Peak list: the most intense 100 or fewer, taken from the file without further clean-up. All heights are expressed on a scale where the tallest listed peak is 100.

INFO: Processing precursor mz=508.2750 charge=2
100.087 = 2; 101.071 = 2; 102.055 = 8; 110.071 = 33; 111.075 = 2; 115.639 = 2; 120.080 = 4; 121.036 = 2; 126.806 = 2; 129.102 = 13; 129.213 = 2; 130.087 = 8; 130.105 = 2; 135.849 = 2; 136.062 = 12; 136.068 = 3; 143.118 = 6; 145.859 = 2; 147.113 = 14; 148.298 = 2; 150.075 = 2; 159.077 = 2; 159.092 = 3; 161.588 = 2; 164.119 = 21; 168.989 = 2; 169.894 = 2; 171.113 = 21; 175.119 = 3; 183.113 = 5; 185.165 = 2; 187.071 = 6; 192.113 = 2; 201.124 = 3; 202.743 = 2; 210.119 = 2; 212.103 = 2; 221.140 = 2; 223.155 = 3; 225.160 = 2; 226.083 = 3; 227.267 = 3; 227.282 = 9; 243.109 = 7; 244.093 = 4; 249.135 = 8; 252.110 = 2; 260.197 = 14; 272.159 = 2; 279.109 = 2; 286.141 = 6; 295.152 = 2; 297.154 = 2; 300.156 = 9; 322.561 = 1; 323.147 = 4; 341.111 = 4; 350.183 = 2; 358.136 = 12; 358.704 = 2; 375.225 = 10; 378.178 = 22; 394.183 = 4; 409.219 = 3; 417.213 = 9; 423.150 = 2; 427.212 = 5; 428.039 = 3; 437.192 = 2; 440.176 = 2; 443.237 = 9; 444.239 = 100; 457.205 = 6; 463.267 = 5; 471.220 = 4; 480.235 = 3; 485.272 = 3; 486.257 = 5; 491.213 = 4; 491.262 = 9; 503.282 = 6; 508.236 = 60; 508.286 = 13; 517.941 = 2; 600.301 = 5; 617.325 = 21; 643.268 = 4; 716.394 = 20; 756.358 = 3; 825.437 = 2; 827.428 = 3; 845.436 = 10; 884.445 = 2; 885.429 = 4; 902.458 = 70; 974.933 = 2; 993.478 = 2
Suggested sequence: IGEVNQDLK [0.99]
Elemental formula: C43H74N12O16; Theoretical neutral mass: 1014.5346 Da; Termini: one end was not made by the enzyme; Order not fixed by the main ion series: none
Identified fragments: y8 (902.458); y5 (617.325); b2 (171.113); y6 (716.394); y1 (147.113); y2 (260.197); y1-H2O (129.102); internal NQD (358.136); y7 (845.436); y3 (375.225); b3 (300.156); immonium E (102.055); y1-NH3 (130.087); a2 (143.118); y4 (503.282); internal GEV (286.141); internal VNQD (457.205); y4-NH3 (486.257); y5-NH3 (600.301); y8-NH3 (885.429); internal EVNQ (471.220); y7-H2O (827.428); b7 (756.358); y4-H2O (485.272); immonium Q (101.071); y8-H2O (884.445); a3 (272.159); y6++ (358.704); y1-H2O 13C (130.105)

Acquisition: Peptides were generated by digestion with trypsin. Precursor fragmentation: HCD.